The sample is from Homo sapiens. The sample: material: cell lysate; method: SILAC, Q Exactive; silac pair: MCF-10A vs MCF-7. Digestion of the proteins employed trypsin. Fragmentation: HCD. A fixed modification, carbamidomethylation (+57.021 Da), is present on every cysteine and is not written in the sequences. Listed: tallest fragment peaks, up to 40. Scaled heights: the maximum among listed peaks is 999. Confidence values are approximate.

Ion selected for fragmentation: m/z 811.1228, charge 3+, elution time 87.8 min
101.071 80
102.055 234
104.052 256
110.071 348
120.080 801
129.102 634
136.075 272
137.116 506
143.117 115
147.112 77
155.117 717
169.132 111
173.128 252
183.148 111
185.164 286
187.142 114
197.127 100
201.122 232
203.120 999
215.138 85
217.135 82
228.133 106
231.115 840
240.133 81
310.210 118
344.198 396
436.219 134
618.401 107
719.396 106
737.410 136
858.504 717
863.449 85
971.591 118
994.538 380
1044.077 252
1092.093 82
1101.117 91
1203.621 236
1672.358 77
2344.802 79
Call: VMLVNSMNTVKELLPVLISAMK selected as M+1 - 0.90
Modified residues: none
Monoisotopic mass: 2429.3460 Da
Share of listed intensity explained: 55%
Source protein: Vinculin (VCL, P18206)
Residues: 189-210
Observed mass: 2430.347 Da (M+1 peak)
Stretches of unproven order: V1-M2, N5-L13, P15-I18, S19-M21
Labelled peaks:
203.120  a2
231.115  b2
858.504  y8
129.102  y1-H2O
344.198  b3
994.538  y18^2
104.052  immonium M
173.128  TV-CO internal
1044.077  y19^2
102.055  immonium E
201.122  TV internal
436.219  y4
310.210  LPV internal
971.591  y9
169.132  PV-CO internal
197.127  PV internal
147.112  y1